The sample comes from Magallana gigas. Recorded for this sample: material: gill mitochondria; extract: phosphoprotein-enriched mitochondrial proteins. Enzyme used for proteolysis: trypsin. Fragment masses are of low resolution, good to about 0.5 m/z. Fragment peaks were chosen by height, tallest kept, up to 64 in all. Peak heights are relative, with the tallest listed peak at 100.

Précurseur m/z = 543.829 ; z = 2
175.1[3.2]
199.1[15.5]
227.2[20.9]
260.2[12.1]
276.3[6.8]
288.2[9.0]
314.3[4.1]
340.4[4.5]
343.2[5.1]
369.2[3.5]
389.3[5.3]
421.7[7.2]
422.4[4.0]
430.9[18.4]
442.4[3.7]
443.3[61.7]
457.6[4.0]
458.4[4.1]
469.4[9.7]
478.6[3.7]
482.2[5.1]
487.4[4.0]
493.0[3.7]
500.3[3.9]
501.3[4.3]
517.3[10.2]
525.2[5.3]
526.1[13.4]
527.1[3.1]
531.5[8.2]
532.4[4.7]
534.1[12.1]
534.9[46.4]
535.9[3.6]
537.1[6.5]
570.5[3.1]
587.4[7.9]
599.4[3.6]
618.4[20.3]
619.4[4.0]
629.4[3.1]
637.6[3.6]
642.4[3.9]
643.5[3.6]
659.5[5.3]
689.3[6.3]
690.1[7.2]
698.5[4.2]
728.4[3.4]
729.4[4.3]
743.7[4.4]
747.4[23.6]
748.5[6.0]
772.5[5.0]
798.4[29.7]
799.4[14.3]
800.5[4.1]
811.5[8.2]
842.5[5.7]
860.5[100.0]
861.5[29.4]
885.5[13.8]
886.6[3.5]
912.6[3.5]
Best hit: IILETQLTR - 99%
Formula: C48H87N13O15 | Monoisotopic mass: 1085.6445 Da | Share of listed intensity explained: 53%
Marked peaks:
mz,ion
175.1,y_1
276.3,y_2
389.3,y_3
517.3,y_4
618.4,y_5
747.4,y_6
860.5,y_7
430.9,y_7²⁺
227.2,b_2
340.4,b_3
469.4,b_4
570.5,b_5
698.5,b_6
811.5,b_7
912.6,b_8
500.3,y_4-NH3
729.4,y_6-H2O
842.5,y_7-H2O
199.1,a_2
534.9,precursor-H2O²⁺
619.4,y_5 isotope
748.5,y_6 isotope
861.5,y_7 isotope